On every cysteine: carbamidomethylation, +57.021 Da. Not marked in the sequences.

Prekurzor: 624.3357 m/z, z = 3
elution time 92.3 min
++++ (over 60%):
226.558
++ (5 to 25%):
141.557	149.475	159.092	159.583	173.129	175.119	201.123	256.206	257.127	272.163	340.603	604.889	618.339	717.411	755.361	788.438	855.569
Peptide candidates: {"SLAANLAWGAQAVWVGTR": 0.90}
Chemical formula: C85H131N25O23 | Monoisotopic mass: 1869.9850 Da | Bond coverage: 6 of 17 | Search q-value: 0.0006 | Observed mass: 1869.985 Da
Assigned peaks:
mz,ion
159.09,imm. W
173.13,a2
175.12,y1
201.12,b2
257.13,internal AAN
272.16,b3
618.34,y5
717.41,y6
788.44,y7

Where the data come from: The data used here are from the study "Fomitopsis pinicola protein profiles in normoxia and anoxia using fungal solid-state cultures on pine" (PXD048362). The sample is from Fomitopsis pinicola. Enzymatic digestion was performed using trypsin. Spectra from Orbitrap Exploris 480.